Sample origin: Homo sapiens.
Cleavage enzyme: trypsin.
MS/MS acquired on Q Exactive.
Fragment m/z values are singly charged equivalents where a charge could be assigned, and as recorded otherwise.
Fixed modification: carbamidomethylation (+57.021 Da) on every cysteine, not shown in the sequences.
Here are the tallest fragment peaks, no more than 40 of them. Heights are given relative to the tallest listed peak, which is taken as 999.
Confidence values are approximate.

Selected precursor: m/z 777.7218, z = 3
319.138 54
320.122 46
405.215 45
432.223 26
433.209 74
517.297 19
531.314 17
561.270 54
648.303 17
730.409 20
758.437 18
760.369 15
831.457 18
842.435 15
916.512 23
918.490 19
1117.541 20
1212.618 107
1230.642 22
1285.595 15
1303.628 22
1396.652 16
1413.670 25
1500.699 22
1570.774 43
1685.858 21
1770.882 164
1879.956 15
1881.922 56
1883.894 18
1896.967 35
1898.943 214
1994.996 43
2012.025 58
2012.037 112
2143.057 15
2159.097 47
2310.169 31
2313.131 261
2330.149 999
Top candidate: NGFIQ[Ammonia-loss]SLKDDPSQSTNVLGEAK
How sure: very weak, 35%
Neutral mass: 2330.144 Da
Fragment matches: b3 (319.14) | b4 (432.22) | y5 (517.30) | y7 (730.41) | y8 (831.46) | y16-H2O++ (842.44) | y9 (918.49) | y12-H2O (1212.62) | y12 (1230.64) | b12 (1285.60) | b13-NH3 (1396.65) | b13 (1413.67) | b14 (1500.70) | y15-H2O (1570.77) | y17-H2O (1770.88) | y18-H2O (1881.92) | y19-H2O (1995.00) | y20-NH3 (2143.06)